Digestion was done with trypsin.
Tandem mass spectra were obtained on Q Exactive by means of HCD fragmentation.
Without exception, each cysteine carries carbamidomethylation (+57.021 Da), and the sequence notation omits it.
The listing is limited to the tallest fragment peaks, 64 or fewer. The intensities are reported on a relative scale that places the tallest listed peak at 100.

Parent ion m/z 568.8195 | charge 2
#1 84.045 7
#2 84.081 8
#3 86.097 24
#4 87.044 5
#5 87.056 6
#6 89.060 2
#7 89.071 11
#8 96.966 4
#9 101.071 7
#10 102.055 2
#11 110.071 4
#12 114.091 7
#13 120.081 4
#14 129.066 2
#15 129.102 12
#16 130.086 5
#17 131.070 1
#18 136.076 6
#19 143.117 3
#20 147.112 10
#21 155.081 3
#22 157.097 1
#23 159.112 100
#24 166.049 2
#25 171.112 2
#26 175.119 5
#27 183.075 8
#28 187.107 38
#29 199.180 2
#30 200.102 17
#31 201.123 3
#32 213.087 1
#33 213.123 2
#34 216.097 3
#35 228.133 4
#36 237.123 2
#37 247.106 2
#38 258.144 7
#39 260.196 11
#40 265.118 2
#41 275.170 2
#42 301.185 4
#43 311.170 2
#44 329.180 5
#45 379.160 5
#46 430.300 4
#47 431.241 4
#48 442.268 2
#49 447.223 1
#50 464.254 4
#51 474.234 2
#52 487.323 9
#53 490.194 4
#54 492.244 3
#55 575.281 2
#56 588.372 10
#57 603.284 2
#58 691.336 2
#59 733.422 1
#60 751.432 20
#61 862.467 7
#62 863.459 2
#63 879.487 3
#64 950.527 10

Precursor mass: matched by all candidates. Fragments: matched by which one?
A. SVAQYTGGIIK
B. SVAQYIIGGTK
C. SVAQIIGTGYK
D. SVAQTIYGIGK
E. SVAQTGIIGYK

Answer: A

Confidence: 0.99
Fragment annotation: a2 = 159.112, b2 = 187.107, imm(L/I) = 86.097, y7 = 751.432, internal-AQ = 200.102, y1-18 = 129.102, y2 = 260.196, y1 = 147.112, y9 = 950.527, y6 = 588.372, y5 = 487.323, imm(K-17) = 84.081, imm(Q-17) = 84.045, b3 = 258.144, imm(Q) = 101.071, y8-17 = 862.467, imm(Y) = 136.076, internal-YTGG = 379.160, y1-17 = 130.086, internal-TGGI = 329.180, internal-GGI = 228.133, y8-18^2 = 431.241, y4 = 430.300, internal-VA-28 = 143.117, y8 = 879.487, internal-TGG = 216.097, internal-YT-18 = 247.106, internal-YT = 265.118, internal-YT-28 = 237.123, internal-VA = 171.112, y7-18 = 733.422